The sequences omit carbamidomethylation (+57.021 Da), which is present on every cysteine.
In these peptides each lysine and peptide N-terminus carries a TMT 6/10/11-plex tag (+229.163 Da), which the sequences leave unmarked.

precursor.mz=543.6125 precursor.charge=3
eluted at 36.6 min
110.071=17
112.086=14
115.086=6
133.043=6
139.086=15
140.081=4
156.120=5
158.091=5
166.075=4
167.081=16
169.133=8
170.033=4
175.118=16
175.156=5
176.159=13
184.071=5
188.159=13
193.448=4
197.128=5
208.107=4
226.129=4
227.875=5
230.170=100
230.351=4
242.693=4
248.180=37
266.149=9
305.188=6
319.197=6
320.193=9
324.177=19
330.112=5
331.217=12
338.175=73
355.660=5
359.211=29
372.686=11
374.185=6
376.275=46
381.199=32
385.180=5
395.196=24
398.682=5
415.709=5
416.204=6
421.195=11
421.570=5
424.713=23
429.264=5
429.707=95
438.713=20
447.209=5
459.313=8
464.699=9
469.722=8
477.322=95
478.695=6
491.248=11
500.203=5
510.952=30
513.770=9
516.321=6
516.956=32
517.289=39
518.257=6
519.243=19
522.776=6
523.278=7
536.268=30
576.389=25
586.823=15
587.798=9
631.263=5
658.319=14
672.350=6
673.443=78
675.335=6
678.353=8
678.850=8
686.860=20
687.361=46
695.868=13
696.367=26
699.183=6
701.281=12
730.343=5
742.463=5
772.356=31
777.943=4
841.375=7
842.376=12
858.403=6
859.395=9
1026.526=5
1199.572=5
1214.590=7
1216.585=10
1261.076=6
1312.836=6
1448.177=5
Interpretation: ECRNS[Phospho]PVTK (prob. 0.99)
PTMs: phosphorylation on S5 | Calculated monoisotopic mass: 1627.8159 Da | Share of listed intensity explained: 49% | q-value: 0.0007 | Protein: Eukaryotic translation initiation factor 4E-binding protein 1 (EIF4EBP1, Q13541) | Residues: 61-69 | Neutral mass: 1627.816 Da
Identified fragments: {"imm(R-NH3)": 112.086, "imm(C(cam))": 133.043, "internal-PV-CO": 169.133, "internal-PV": 197.128, "cleaved tag": 230.170, "a1": 331.217, "b3++": 338.175, "b1": 359.211, "y1": 376.275, "b4++": 395.196, "b5-H3PO4++": 429.707, "y2-H2O": 459.313, "y2": 477.322, "b5++": 478.695, "a2": 491.248, "parent-H3PO4+++": 510.952, "b2": 519.243, "y3": 576.389, "y8-H3PO4++": 586.823, "b3-NH3": 658.319, "y4": 673.443, "b3": 675.335, "y5-H3PO4": 742.463, "b4-NH3": 772.356, "b5-H3PO4": 858.403}

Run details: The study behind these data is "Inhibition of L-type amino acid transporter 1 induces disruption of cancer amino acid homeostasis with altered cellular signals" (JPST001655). The sample was prepared from Homo sapiens. Sample details: material: biliary tract cancer cells; strain: KKU-055; time: 30 min; extract: Fe(III)-IMAC phosphopeptide enrichment. The proteins were cleaved with trypsin. The experiment used Q Exactive as its mass spectrometer.